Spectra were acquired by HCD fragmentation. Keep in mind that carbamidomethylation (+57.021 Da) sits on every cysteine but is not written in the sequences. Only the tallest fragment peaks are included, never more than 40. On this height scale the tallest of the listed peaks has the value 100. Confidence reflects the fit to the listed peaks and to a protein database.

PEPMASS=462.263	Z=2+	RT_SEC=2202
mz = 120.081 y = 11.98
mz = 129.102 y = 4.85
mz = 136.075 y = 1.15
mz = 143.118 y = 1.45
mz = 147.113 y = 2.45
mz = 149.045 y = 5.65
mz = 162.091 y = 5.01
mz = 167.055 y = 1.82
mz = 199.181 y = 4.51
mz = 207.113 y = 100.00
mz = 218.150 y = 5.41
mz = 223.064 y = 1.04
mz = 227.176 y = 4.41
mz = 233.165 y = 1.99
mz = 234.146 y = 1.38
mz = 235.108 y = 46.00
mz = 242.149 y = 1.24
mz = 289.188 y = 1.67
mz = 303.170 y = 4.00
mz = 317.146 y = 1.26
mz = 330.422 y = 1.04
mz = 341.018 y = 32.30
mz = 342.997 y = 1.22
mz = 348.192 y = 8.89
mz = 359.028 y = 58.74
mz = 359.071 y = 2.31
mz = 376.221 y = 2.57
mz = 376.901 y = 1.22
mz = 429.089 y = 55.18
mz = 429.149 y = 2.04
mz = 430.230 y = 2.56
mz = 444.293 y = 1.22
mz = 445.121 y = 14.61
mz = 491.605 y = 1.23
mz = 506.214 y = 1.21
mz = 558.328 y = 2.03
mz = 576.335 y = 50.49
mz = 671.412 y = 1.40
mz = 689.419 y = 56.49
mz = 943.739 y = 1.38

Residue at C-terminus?
Lysine, written K.

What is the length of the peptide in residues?
Peptide length = 9 residues.

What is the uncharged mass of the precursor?
Neutral mass = 2 × (m/z − 1.00728) = 922.511 Da.

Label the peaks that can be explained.
120.081 -> imm F, 129.102 -> y1-H2O, 147.113 -> y1, 199.181 -> internal IL-CO, 207.113 -> a2, 218.150 -> y2, 227.176 -> internal IL, 235.108 -> b2, 289.188 -> y3, 317.146 -> internal SSAA, 348.192 -> b3, 376.221 -> y4, 558.328 -> y6-H2O, 576.335 -> y6, 671.412 -> y7-H2O, 689.419 -> y7

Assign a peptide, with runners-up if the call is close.
SFILSSAAK
Posterior probability: 0.99
Other possibilities: none in contention

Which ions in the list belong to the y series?
y1, y2, y3, y4, y6 and y7.

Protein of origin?
COMM domain-containing protein 4 (COMMD4, Q9H0A8), residues 73 to 81.

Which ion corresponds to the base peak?
m/z 207.113: a2, the first 2 residues (SF), charge 1+, minus CO.